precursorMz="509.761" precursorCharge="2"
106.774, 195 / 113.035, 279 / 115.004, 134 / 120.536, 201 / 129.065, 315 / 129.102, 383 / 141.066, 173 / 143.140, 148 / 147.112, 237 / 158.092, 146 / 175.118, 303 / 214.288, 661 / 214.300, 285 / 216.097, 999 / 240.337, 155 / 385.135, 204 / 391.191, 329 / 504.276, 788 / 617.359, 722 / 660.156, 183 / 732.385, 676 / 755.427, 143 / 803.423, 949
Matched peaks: 158.092 y1-NH3, 175.118 y1, 216.097 b2, 385.135 b4-NH3, 391.191 y3, 504.276 y4, 617.359 y5, 732.385 y6, 803.423 y7
Candidate: TNADLLSER (confidence 99%)
Matched intensity: 59%; Backbone bonds with an ion: 6 of 8; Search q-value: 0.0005; Protein: Cingulin-like protein 1 (Cgnl1, Q6AW69); Position in protein: 1078-1086; Observed mass: 1017.507 Da; Residues the ladder does not order: T1-N2, S7-E8

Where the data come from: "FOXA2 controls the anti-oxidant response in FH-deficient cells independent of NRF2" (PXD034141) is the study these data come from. This one is from Mus musculus. Sample details: strain: Fh1fl/fl cell line; material: cells; genotype: wild type (Fh1 floxed); time: 48 hours culture; extract: RIME immunoprecipitation, on-bead tryptic digest. enzyme=trypsin. Instrument and fragmentation method: Q Exactive HF, HCD.